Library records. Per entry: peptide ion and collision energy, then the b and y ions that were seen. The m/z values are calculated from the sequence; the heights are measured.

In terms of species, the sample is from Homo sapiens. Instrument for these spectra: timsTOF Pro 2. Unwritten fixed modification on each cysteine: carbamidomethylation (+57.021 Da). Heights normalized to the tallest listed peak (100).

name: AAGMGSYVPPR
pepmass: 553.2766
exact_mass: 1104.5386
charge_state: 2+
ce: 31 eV
331.143 <82> b4
369.224 <58> y3
468.293 <100> y4
631.356 <56> y5
718.388 <89> y6
775.410 <39> y7
834.381 <42> b9
906.450 <56> y8

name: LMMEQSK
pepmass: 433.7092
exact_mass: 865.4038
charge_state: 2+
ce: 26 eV
234.145 <46> y2
245.132 <62> b2
362.203 <62> y3
491.246 <100> y4
622.286 <69> y5
753.327 <88> y6

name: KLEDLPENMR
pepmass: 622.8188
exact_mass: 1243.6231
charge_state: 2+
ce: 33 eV
371.229 <20> b3
420.202 <71> y3
486.256 <46> b4
549.245 <85> y4
599.340 <19> b5
646.298 <100> y5
759.382 <46> y6
874.409 <92> y7
1003.451 <39> y8
1116.535 <88> y9

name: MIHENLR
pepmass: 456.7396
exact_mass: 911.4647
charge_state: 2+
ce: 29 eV
288.203 <10> y2
382.191 <44> b3
402.246 <71> y3
531.289 <91> y4
668.347 <100> y5
781.432 <15> y6

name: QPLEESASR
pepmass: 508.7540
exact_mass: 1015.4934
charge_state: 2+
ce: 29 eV
262.151 <25> y2
333.188 <5> y3
339.203 <25> b3
420.220 <100> y4
549.263 <92> y5
678.305 <44> y6
755.357 <13> b7
791.389 <61> y7
842.389 <5> b8
888.442 <11> y8

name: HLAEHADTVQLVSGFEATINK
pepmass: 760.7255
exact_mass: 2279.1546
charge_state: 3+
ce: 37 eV
251.150 <34> b2
261.156 <8> y2
374.240 <31> y3
387.680 <30> b7²⁺
438.204 <60> b8²⁺
440.232 <6> y8²⁺
451.230 <41> b4
475.287 <41> y4
487.738 <43> b9²⁺
533.282 <30> y10²⁺
546.325 <38> y5
551.767 <85> b10²⁺
588.289 <6> b5
608.309 <100> b11²⁺
653.854 <18> y12²⁺
657.844 <62> b12²⁺
659.326 <14> b6
675.367 <29> y6
701.360 <51> b13²⁺
729.870 <34> b14²⁺
774.353 <6> b7
822.436 <15> y7
867.926 <30> b16²⁺
875.401 <29> b8
879.457 <24> y8
903.444 <13> b17²⁺
953.968 <13> b18²⁺
966.489 <62> y9
974.469 <13> b9
1015.513 <16> y19²⁺
1065.557 <27> y10
1102.528 <27> b10
1178.642 <6> y11
1306.700 <12> y12

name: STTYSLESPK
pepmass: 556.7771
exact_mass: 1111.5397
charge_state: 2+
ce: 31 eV
244.166 <19> y2
290.135 <53> b3
331.198 <69> y3
453.198 <31> b4
460.240 <54> y4
540.230 <7> b5
573.324 <44> y5
653.314 <29> b6
660.356 <100> y6
782.357 <26> b7
823.420 <58> y7
924.467 <40> y8
1025.515 <23> y9

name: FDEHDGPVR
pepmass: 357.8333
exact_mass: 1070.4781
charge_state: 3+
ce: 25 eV
274.187 <24> y2
340.677 <90> y6²⁺
371.240 <49> y3
428.262 <67> y4
462.712 <81> y8²⁺
543.289 <100> y5
680.347 <42> y6

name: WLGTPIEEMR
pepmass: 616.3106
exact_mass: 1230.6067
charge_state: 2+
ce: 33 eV
300.171 <20> b2
306.159 <33> y2
357.192 <8> b3
435.202 <19> y3
458.240 <40> b4
555.293 <20> b5
677.329 <20> y5
774.381 <100> y6
875.429 <21> y7
932.451 <55> y8
1045.535 <32> y9

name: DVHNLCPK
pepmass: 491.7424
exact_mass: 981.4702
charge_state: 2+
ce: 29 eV
244.166 <100> y2
352.162 <29> b3
404.196 <48> y3
466.204 <74> b4
517.280 <49> y4
579.289 <13> b5
631.323 <44> y5
739.319 <12> b6
768.382 <27> y6

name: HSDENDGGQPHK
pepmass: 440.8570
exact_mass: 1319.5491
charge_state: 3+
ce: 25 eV
378.133 <69> b7²⁺
381.224 <48> y3
469.168 <31> b4
509.283 <100> y4
566.305 <49> y5
583.211 <43> b5
623.326 <46> y6
738.353 <36> y7
812.281 <27> b8

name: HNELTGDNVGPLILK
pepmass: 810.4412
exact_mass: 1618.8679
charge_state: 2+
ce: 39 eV
252.109 <100> b2
260.197 <28> y2
373.281 <8> y3
381.152 <55> b3
494.236 <40> b4
583.418 <54> y5
595.283 <24> b5
640.439 <50> y6
767.332 <10> b7
853.551 <28> y8
881.375 <52> b8
968.578 <8> y9
980.443 <9> b9
1025.599 <38> y10
1037.465 <17> b10
1360.686 <30> b13

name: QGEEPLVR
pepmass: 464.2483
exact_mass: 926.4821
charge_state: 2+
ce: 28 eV
274.187 <16> y2
315.130 <6> b3
387.271 <14> y3
444.173 <15> b4
484.324 <100> y4
613.367 <21> y5
654.309 <9> b6
742.409 <10> y6
799.431 <18> y7

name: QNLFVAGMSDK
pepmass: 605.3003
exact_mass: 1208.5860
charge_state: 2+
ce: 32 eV
243.109 <50> b2
262.140 <20> y2
349.172 <23> y3
356.193 <11> b3
480.212 <6> y4
503.261 <18> b4
537.234 <32> y5
602.330 <18> b5
608.271 <27> y6
707.339 <100> y7
854.408 <46> y8
967.492 <22> y9
1081.535 <5> y10